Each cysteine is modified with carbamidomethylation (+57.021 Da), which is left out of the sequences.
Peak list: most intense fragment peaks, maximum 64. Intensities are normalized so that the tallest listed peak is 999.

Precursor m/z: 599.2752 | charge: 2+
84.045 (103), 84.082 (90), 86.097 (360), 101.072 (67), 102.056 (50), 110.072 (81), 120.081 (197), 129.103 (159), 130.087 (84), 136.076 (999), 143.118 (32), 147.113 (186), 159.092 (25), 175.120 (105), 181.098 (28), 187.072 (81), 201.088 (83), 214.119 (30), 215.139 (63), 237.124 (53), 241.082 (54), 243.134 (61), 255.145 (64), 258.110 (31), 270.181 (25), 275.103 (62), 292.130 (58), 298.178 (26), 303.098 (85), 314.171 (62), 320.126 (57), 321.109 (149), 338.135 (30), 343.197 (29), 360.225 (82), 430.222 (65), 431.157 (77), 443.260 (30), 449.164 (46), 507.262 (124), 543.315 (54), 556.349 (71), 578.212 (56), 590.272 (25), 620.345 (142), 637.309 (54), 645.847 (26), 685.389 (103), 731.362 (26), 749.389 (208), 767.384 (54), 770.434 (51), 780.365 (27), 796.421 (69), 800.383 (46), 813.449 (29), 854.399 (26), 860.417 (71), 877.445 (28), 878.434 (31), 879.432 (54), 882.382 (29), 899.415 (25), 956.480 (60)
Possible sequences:
#1 (fo)-EYQELM(ox)NVK	fairly high, 85%
#2 other	very low, 15%
Formula: C51H80N12O19S
Mass error: -2.1 ppm
Share of listed intensity explained: 69%
Neutral mass: 1196.536 Da
Order taken from the database: E1-Y2, N7-V8
Peaks accounted for:
| m/z | ion |
|---|---|
| 136.076 | imm Y |
| 86.097 | imm L/I |
| 749.389 | y6 |
| 147.113 | y1 |
| 129.103 | y1-H2O |
| 321.109 | b2 |
| 620.345 | y5 |
| 507.262 | y4 |
| 84.045 | imm E-H2O |
| 685.389 | y6-CH4SO |
| 84.082 | imm K-NH3 |
| 303.098 | b2-H2O |
| 130.087 | y1-NH3 |
| 360.225 | y3 |
| 431.157 | b3-H2O |
| 556.349 | y5-CH4SO |
| 860.417 | y7-NH3 |
| 101.072 | imm Q |
| 430.222 | y7-H2O(2+) |
| 215.139 | EL-CO internal |
| 243.134 | EL internal |
| 292.130 | YQ internal |
| 578.212 | b4 |
| 102.056 | imm E |
| 449.164 | b3 |
| 258.110 | QE internal |
| 443.260 | y4-CH4SO |
| 214.119 | NV internal |
| 813.449 | y7-CH4SO |
| 343.197 | y3-NH3 |
| 877.445 | y7 |
| 590.272 | precursor-H2O(2+) |

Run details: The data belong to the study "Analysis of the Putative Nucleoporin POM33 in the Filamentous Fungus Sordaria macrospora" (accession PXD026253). Origin (species): Sordaria macrospora. The sample: material: mycelium; medium: biomalt maize medium (BMM), liquid; time: 3 days growth; extract: anti-TagRFP-T pulldown, in-gel tryptic digest. The proteins had been digested by trypsin. Analysis was carried out on Q Exactive HF. Charge deconvolution was applied to those fragments whose charge was readable.